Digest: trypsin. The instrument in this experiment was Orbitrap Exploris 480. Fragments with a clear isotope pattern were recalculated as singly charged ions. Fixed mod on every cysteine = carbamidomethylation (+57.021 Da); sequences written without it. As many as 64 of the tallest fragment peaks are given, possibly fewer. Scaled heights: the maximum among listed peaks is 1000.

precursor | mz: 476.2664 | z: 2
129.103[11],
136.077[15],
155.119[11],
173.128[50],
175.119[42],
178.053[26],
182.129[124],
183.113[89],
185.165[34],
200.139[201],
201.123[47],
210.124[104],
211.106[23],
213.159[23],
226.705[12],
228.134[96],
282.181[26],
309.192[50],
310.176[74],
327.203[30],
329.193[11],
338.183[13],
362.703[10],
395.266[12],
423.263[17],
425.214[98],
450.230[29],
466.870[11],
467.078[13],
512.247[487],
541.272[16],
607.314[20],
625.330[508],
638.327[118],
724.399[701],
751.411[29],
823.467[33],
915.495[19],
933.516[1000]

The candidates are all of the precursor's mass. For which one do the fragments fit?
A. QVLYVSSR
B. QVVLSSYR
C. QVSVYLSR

B fits best. Matched b and y ions per candidate: 5 for A, 10 for B and 5 for C.

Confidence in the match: 99%
Annotated peaks: y1 = 175.119 | y2 = 338.183 | y3 = 425.214 | y4 = 512.247 | y5 = 625.330 | y6 = 724.399 | y6^2 = 362.703 | y7 = 823.467 | b2 = 228.134 | b3 = 327.203 | y5-18 = 607.314 | b2-18 = 210.124 | b2-17 = 211.106 | b3-18 = 309.192 | b3-17 = 310.176 | b4-17 = 423.263 | a2 = 200.139 | int(LS-28) = 173.128 | int(LS-18) = 183.113 | int(VL-28) = 185.165 | int(LS) = 201.123 | int(VL) = 213.159 | imm Y = 136.077